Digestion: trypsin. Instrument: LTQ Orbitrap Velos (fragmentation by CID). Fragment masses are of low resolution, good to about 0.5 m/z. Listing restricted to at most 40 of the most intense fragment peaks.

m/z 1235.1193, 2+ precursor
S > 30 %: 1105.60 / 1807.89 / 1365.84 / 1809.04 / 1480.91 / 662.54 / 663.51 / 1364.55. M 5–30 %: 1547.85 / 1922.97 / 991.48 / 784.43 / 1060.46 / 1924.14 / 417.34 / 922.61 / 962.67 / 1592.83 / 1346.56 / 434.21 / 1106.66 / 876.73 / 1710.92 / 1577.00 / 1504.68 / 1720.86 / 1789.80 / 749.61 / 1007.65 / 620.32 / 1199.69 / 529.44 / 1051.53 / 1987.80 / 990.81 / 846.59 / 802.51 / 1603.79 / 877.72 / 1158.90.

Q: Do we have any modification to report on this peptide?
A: Yes, it bears an iTRAQ 8-plex tag on the N-terminus.

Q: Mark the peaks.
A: 417.34 -> y3 +LER, 922.61 -> y7, 1051.53 -> y8 +E, 1364.55 -> y11 +EPS, 1592.83 -> y13 +LD, 1720.86 -> y14 +Q, 1807.89 -> y15 +S, 1922.97 -> y16 +D, 434.21 -> b1 +[iTRAQ8plex]-E, 662.54 -> b3 +LD, 749.61 -> b4 +S, 1105.60 -> b7 +QLD, 1547.85 -> b11, 1710.92 -> b12 +Y, 529.44 -> b2-H2O, 962.67 -> a6, 1106.66 -> b7 isotope, 1809.04 -> y15 isotope, 1924.14 -> y16 isotope

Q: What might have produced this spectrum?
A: [iTRAQ8plex]-ELDSQLDEPSEYIQTLER, 98%

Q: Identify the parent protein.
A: Nuclear pore complex protein Nup98-Nup96 (Nup98, P49793, Rattus norvegicus), residues 1284 to 1301.

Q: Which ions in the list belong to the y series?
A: y3, y7, y8, y11, y13, y14, y15 and y16.

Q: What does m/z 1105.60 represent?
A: mz=1105.60; ion=b7; description=the first 7 residues (ELDSQLD), charge 1+